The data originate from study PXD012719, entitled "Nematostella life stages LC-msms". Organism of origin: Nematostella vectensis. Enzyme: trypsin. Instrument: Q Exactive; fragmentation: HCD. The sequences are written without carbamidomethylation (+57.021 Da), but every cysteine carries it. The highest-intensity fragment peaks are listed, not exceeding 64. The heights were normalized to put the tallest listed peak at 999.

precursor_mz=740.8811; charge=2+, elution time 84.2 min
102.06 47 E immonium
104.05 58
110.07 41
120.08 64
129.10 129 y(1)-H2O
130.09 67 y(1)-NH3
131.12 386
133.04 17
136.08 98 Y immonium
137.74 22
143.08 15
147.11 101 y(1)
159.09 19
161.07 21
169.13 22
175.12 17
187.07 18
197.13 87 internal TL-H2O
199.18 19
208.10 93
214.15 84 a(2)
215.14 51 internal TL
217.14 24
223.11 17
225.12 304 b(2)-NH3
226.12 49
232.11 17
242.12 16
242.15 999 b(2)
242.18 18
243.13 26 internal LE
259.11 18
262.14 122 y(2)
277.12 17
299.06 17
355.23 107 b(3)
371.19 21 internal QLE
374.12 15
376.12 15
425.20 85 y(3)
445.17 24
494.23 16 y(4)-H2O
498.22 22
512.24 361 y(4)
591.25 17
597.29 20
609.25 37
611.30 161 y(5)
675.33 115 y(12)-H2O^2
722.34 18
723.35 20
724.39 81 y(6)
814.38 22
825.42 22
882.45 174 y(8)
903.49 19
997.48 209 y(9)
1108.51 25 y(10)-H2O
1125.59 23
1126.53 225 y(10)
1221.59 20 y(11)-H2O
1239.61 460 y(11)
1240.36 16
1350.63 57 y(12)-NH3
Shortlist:
1) IQLEDGTLVSYDK (99%)
Formula: C65H105N15O24; Precursor error: +1.3 ppm; Intensity explained: 77%; Protein match: Apoptosis-inducing factor 1, mitochondrial (NEMVEDRAFT_v1g79630, A7RFR9); Location: 134-146; Organism: Nematostella vectensis